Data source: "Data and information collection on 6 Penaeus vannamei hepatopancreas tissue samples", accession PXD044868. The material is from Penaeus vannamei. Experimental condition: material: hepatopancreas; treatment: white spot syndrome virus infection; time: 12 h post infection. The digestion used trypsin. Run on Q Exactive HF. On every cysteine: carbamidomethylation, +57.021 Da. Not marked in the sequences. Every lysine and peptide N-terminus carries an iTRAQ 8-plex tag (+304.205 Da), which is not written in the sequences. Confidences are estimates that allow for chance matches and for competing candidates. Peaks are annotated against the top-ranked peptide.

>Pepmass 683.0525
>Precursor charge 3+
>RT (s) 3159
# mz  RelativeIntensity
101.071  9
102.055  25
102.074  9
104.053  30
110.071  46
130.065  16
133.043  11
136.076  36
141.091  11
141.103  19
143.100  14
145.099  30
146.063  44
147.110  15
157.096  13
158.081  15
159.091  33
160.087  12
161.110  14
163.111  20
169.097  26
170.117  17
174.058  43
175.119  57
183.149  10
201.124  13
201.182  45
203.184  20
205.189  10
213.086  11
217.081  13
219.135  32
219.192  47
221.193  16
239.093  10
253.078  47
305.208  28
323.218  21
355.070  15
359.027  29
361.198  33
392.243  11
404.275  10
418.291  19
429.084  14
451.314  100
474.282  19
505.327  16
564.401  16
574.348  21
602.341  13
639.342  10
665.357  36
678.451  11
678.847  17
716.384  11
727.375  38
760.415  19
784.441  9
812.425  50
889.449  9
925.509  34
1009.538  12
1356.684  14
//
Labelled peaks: 102.055 -> Imm-E, 133.043 -> Imm-C(cam), 392.243 -> b1, 451.314 -> y1, 505.327 -> b2, 564.401 -> y2, 665.357 -> b3, 812.425 -> b4, 925.509 -> b5, 1009.538 -> y6
Candidate: SLCFLLSEDNLK
Assignment confidence: 99%
PTMs: only the fixed ones
Molecular formula: C77[13C]14H151N21[15N]2O27S
Calculated monoisotopic mass: 2046.1281 Da
Error: +3.7 ppm
Bonds covered: 8 of 11
Residues the ladder does not order: S7-N10